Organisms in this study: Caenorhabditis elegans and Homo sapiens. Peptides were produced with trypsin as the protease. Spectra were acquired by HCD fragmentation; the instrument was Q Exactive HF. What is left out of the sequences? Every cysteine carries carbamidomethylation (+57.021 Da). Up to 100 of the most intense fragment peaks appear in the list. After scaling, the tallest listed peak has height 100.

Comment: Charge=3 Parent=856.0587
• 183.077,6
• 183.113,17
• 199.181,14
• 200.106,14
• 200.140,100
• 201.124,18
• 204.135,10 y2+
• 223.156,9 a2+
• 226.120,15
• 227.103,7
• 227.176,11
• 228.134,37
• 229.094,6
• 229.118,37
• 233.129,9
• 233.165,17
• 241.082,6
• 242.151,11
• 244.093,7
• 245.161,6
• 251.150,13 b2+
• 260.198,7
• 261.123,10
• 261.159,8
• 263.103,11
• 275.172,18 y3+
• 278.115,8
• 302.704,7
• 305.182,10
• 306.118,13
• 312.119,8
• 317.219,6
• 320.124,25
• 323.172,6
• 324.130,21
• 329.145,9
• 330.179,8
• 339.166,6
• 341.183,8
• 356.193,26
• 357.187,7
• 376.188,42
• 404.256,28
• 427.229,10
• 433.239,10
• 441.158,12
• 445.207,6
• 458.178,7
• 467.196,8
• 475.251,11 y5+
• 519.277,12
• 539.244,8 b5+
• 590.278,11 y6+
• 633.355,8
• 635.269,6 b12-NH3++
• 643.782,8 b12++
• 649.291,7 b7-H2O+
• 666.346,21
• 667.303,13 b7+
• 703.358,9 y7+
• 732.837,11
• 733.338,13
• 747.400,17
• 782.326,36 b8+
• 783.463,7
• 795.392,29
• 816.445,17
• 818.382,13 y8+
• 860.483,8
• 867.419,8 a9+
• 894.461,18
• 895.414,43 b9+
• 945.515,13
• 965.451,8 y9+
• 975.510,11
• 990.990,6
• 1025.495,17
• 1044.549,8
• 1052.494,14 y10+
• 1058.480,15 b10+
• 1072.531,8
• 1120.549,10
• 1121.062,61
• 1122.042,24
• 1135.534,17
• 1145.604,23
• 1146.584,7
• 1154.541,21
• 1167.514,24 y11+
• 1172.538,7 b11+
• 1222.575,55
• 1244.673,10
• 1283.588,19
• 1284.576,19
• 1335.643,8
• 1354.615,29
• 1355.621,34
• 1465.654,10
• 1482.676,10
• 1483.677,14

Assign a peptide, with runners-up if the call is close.
HLCAGGADLYNNLDSFDLDAEAGK, very strong, 99%
Likely co-fragmented peptide: NIQAEEMVEFDSGIK (2+), giving b2+ 228.134, y2+ 260.198, y3+ 317.219, b3+ 356.193, b4+ 427.229, y5+ 519.277, y6+ 666.346, y7+ 795.392, y8+ 894.461, y9+ 1025.495, y10+ 1154.541, y11+ 1283.588, y12+ 1354.615, y13+ 1482.676